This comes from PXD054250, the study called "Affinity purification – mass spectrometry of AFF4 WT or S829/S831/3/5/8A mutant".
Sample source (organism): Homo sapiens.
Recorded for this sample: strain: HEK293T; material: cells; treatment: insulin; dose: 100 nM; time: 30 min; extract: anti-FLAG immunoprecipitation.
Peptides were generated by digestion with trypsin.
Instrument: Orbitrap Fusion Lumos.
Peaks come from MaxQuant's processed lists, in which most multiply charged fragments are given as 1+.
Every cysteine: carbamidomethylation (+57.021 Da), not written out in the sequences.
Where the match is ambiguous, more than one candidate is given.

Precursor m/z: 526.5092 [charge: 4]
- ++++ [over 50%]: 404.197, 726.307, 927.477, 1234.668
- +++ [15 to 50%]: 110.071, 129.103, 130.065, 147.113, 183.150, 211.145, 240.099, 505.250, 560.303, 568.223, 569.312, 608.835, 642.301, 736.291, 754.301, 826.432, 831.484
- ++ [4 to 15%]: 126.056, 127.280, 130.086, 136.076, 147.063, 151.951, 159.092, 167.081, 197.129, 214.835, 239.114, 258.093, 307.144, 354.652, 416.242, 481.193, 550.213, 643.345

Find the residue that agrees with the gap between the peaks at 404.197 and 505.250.
Here the gap is 101.053, a match for threonine (T) with its residue mass of 101.048.

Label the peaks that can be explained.
110.071: immonium H | 129.103: y1-H2O | 130.086: y1-NH3 | 147.113: y1 | 159.092: immonium W | 183.150: int(PL-CO) | 211.145: int(PL) | 239.114: int(TH) | 258.093: int(PC) | 307.144: y2 | 404.197: y3 | 481.193: b4-H2O | 505.250: y4 | 560.303: y10-H2O++ | 568.223: b5-H2O | 569.312: y10++ | 608.835: y11-H2O++ | 642.301: y5 | 754.301: b6-H2O | 826.432: y7 | 927.477: y8 | 1234.668: y11

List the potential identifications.
1) EMTHSWPPPLTAIHTPCK [99%]

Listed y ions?
y1, y2, y3, y4, y5, y7, y8, y10 and y11.

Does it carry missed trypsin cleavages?
No missed cleavages.

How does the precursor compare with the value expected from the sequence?
The calculated value is m/z 526.5092, and the resulting error is 0.0 ppm.

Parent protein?
AF4/FMR2 family member 4 (AFF4, Q9UHB7), residues 322 to 339.